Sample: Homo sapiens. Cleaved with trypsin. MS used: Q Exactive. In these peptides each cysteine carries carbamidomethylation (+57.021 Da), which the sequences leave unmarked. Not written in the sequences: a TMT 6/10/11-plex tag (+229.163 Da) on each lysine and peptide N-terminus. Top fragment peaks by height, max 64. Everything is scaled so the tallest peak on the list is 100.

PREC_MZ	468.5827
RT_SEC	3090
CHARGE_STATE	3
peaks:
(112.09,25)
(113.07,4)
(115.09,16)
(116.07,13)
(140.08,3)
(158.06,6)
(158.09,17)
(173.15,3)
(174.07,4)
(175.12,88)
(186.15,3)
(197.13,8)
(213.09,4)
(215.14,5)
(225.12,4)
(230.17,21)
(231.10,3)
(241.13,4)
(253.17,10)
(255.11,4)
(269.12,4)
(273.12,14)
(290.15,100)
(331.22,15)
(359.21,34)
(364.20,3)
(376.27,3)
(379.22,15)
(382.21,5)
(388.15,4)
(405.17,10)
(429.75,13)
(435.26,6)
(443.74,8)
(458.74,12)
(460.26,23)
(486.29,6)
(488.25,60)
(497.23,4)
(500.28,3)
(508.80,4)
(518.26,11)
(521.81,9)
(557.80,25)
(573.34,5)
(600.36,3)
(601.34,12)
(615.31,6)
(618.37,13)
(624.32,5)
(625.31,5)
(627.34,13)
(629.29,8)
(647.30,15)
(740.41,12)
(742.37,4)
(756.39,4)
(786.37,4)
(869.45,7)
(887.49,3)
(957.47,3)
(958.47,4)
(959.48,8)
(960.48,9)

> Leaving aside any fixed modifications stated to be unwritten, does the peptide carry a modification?
Yes, list deamidation on N7.

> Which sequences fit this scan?
1) EELRELN[Deamidated]DR: 99%

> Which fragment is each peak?
112.09 [Imm-R-NH3] | 158.09 [y1-NH3] | 175.12 [y1] | 230.17 [tag ion] | 273.12 [y2-NH3] | 290.15 [y2] | 331.22 [a1] | 359.21 [b1] | 379.22 [b4 2+] | 388.15 [y3-NH3] | 405.17 [y3] | 443.74 [b5 2+] | 458.74 [y7 2+] | 460.26 [a2] | 488.25 [b2] | 500.28 [b6 2+] | 518.26 [y4] | 557.80 [b7 2+] | 573.34 [a3] | 601.34 [b3] | 615.31 [b8 2+] | 629.29 [y5-H2O] | 647.30 [y5] | 740.41 [b4-NH3] | 786.37 [y6-NH3] | 869.45 [b5-NH3]

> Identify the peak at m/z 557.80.
The ion observed at m/z 557.80 is b7 2+. It represents the first 7 residues (EELRELN), charge 2+.

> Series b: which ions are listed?
b1, b2, b3, b4, b5, b6, b7 and b8.

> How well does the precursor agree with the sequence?
m/z calculated: 468.5824. Resulting error: +0.5 ppm.

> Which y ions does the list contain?
y1, y2, y3, y4, y5 and y7.